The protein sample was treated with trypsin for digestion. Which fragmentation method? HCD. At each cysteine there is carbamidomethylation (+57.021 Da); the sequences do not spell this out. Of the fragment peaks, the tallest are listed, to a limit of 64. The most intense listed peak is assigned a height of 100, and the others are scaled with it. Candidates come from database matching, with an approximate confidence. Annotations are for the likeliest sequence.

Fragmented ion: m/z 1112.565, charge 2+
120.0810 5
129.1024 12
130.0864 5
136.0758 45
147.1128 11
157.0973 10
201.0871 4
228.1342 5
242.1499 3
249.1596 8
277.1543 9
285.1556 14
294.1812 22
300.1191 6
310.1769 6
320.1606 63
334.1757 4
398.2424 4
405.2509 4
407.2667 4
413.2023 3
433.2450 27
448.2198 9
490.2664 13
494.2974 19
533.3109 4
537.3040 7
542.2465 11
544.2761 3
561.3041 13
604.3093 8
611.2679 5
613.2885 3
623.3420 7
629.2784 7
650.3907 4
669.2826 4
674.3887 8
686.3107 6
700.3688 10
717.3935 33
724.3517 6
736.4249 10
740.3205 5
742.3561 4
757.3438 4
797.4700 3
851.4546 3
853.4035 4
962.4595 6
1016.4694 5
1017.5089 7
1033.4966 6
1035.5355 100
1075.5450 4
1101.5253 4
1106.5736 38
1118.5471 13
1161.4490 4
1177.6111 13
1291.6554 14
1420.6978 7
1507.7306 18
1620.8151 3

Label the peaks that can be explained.
147.1128 = y1 +K, 294.1812 = y2 +F, 407.2667 = y3 +I, 494.2974 = y4 +S, 623.3420 = y5 +E, 736.4249 = y6 +L, 851.4546 = y7 +D, 1035.5355 = y9 +PS, 1106.5736 = y10 +A, 1177.6111 = y11 +A, 1291.6554 = y12 +N, 1420.6978 = y13 +E, 1507.7306 = y14 +S, 1620.8151 = y15 +L, 157.0973 = b1 +(+43.01)-L, 320.1606 = b2 +Y, 433.2450 = b3 +I, 490.2664 = b4 +G, 604.3093 = b5 +N, 717.3935 = b6 +L, 1118.5471 = b10, 130.0864 = y1-NH3, 277.1543 = y2-NH3, 700.3688 = b6-NH3, 1101.5253 = b10-NH3, 129.1024 = a1, 405.2509 = a3, 228.1342 = int(NL), 285.1556 = int(IGN), 300.1191 = int(PSD), 334.1757 = int(YIG), 398.2424 = int(IGNL), 413.2023 = int(PSDL), 448.2198 = int(YIGN), 542.2465 = int(PSDLE), 629.2784 = int(PSDLES), 120.0810 = Imm-F, 136.0758 = Imm-Y

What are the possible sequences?
(+43.01)-LYIGNLSENAAPSDLESIFK - 99%

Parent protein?
Insulin-like growth factor 2 mRNA-binding protein 3 (IGF2BP3, O00425), residues 4 to 23.

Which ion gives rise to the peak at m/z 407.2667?
The ion observed at m/z 407.2667 is y3. It represents the last 3 residues (IFK), charge 1+.

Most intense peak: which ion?
The ion y9 gives the peak at m/z 1035.5355; it corresponds to the last 9 residues (PSDLESIFK), charge 1+.

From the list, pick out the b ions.
b1, b2, b3, b4, b5, b6 and b10.